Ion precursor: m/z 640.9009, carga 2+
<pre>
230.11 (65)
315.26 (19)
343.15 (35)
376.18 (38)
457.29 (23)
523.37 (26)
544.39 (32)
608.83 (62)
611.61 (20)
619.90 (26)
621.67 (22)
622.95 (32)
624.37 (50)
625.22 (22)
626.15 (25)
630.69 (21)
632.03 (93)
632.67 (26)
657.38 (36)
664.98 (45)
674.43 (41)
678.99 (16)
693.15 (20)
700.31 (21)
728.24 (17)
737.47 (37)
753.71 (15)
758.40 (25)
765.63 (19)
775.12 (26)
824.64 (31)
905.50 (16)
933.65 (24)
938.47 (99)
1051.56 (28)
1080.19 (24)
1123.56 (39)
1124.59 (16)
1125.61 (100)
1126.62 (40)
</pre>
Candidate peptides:
#1 (+229.16)-INSLTFK(+229.16) [99%]
PTMs: a TMT 6/10/11-plex tag on the N-terminus and a TMT 6/10/11-plex tag on K7 | Calculated mass: 1279.7906 Da | Error: -2.6 ppm | Bond coverage: 6 of 6 | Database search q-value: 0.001 | Source protein: Dedicator of cytokinesis protein 6 (DOCK6, Q96HP0) | Protein positions: 1306-1312 | Precursor neutral mass: 1279.787 Da | Residues whose order the peaks leave open: none
Ion assignments: 376.18 is y1, 523.37 is y2, 624.37 is y3, 737.47 is y4, 824.64 is y5, 938.47 is y6, 343.15 is b1, 457.29 is b2, 544.39 is b3, 657.38 is b4, 758.40 is b5, 905.50 is b6, 315.26 is a1, 632.03 is precursor-H2O++, 632.67 is precursor-NH3++, 625.22 is y3 iso1

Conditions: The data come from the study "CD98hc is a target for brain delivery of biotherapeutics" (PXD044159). The specimen is from Homo sapiens. Proteolysis was carried out with trypsin. These are CID spectra acquired on Orbitrap Fusion. The fragment scans are low resolution (about ±0.5 m/z).